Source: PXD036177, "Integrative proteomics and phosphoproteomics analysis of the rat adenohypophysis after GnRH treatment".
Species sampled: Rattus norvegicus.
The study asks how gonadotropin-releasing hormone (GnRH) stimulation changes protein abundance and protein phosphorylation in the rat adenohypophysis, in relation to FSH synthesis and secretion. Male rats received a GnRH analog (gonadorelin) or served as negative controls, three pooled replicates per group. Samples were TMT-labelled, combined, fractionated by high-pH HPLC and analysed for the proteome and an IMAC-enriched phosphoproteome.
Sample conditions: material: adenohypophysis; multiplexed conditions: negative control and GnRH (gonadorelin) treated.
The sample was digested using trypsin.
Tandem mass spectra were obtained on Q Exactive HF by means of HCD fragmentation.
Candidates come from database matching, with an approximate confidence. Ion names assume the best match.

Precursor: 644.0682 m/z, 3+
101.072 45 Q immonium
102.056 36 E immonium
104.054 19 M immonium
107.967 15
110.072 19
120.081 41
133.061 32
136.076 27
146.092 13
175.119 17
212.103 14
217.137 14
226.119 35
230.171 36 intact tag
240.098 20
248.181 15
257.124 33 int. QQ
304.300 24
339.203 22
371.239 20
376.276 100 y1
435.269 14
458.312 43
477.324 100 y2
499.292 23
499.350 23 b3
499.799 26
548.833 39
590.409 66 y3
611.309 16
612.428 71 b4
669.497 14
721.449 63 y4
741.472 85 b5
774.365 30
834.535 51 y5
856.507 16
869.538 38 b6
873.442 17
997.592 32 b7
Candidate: (tmt)-VVALEQQVLMLTK(tmt) [0.99]
Mods: a TMT 6/10/11-plex tag on the N-terminus and a TMT 6/10/11-plex tag on K13; Calculated monoisotopic mass: 1929.1739 Da; Matched intensity: 58%; Bond coverage: 10 of 12; Protein match: TBC1 domain family member 2A (Tbc1d2, B5DFA1); Position in protein: 310-322; Species: Rattus norvegicus; Neutral mass: 1929.183 Da